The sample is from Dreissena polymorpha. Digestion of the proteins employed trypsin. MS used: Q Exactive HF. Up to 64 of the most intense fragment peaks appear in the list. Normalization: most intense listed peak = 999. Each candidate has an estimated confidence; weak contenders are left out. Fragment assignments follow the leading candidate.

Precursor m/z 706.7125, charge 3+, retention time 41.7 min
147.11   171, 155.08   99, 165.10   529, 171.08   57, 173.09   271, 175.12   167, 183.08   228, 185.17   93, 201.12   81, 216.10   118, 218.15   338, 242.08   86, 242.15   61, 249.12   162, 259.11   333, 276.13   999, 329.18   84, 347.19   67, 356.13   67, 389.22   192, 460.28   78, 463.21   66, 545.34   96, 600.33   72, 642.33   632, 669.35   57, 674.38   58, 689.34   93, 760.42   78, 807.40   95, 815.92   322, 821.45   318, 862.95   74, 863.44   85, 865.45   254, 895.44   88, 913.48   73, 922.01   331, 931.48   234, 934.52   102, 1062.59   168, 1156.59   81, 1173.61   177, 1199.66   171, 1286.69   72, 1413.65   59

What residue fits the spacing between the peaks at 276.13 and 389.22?
The match is leucine or isoleucine (L/I): gap 113.09, residue mass 113.08.

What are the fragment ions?
mz,ion
147.11,y1 +K
218.15,y2 +A
347.19,y3 +E
460.28,y4 +I
689.34,y6 +ND
931.48,y8 +NK
1173.61,y10 +NK
1286.69,y11 +I
815.92,y14²⁺ +NTE
865.45,y15²⁺ +V
922.01,y16²⁺ +L
276.13,b2 +FQ
389.22,b3 +L
201.12,y2-NH3
329.18,y3-H2O
913.48,y8-H2O
1156.59,y10-NH3
807.40,y14-NH3²⁺
259.11,b2-NH3
642.33,b11-H2O²⁺
242.15,QL internal

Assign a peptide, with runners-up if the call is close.
* FQLVNTEINKNKNDIEAK (0.99)

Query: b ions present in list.
b2 and b3.